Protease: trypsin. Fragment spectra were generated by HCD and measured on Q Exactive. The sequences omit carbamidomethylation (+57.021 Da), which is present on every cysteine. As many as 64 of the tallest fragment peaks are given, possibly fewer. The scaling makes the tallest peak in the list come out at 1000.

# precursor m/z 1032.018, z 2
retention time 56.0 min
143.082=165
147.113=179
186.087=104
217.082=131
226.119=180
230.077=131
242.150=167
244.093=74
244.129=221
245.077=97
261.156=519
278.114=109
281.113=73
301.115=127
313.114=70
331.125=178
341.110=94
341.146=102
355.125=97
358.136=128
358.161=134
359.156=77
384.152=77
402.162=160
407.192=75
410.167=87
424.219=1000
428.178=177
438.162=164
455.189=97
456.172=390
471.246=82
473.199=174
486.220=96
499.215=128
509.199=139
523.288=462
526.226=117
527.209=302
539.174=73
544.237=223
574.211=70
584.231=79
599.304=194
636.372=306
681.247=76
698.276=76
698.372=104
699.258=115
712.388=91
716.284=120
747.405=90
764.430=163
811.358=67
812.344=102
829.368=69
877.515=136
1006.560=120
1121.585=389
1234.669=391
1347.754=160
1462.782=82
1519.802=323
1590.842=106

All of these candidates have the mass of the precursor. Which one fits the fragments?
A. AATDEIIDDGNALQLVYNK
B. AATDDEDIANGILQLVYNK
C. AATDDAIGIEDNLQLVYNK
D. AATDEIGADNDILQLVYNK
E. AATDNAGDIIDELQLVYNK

Selected: E, AATDNAGDIIDELQLVYNK. b and y ions that find a matching peak: 11 for A, 10 for B, 10 for C, 11 for D and 21 for E.

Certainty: 99%
Assigned peaks:
mz,ion
143.08,b2
147.11,y1
186.09,int NA
217.08,int TD
226.12,b3-H2O
230.08,int DN
242.15,int LQ
244.09,int AGD
244.13,b3
245.08,int DE
261.16,y2
278.11,int YN
301.12,int DNA
313.11,int TDN-H2O
331.13,int TDN
341.15,b4-H2O
358.14,int DNAG
358.16,int IDE
359.16,b4
402.16,int ATDN
407.19,y3-NH3
424.22,y3
455.19,b5-H2O
456.17,b5-NH3
471.25,int IIDE
473.20,b5
486.22,int DELQ
523.29,y4
526.23,b6-H2O
527.21,b6-NH3
544.24,b6
584.23,b7-NH3
636.37,y5
698.28,b8-H2O
699.26,b8-NH3
716.28,b8
747.41,y6-NH3
764.43,y6
811.36,b9-H2O
812.34,b9-NH3
829.37,b9
877.52,y7
1006.56,y8
1121.59,y9
1234.67,y10
1347.75,y11
1462.78,y12
1519.80,y13
1590.84,y14